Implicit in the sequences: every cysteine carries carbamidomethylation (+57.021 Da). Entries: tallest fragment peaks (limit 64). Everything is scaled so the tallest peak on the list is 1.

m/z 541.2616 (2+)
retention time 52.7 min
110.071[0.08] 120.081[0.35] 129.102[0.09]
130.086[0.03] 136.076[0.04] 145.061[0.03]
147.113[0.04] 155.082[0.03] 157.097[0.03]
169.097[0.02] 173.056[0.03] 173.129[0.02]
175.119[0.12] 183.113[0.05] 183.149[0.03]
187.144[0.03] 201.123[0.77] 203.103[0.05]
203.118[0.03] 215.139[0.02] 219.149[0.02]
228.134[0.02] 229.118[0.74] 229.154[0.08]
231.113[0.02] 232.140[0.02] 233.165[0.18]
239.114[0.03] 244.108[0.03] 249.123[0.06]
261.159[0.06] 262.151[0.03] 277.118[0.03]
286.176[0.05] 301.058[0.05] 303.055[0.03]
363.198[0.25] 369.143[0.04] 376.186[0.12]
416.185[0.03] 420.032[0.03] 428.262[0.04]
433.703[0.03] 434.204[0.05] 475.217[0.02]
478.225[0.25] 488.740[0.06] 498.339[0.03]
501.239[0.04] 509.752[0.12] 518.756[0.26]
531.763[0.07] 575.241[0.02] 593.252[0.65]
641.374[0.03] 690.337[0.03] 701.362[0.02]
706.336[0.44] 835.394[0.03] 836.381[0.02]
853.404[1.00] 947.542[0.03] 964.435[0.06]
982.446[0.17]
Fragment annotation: y1 = 175.119 | y2 = 262.151 | y3 = 363.198 | y4 = 478.225 | y5 = 593.252 | y6 = 706.336 | y7 = 853.404 | y8 = 982.446 | b2 = 229.118 | b3 = 376.186 | y5-H2O = 575.241 | y7-H2O = 835.394 | y7-NH3 = 836.381 | y8-H2O = 964.435 | a2 = 201.123 | int FL-CO = 233.165 | int EF-CO = 249.123 | int FL = 261.159 | int EF = 277.118 | Imm-F = 120.081
Best match: VEFLDDTSR - 0.99
PTMs: none
Formula: C46H72N12O18
Calculated mass: 1080.5088 Da
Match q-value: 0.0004
From protein: 40s ribosomal protein s28 (A0A0F7SN88)
Residues: 101-109
Organism: Phaffia rhodozyma
Order not fixed by the main ion series: none

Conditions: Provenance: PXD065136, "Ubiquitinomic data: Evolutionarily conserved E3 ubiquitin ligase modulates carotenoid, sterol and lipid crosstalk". This one is from Phaffia rhodozyma. Sample conditions: strain: CBS 6938; genotype: wild type; material: cells; time: 12 h culture; extract: K-ε-GG ubiquitin remnant peptide enrichment. Digested with trypsin. Data were collected with HCD fragmentation on Q Exactive HF-X.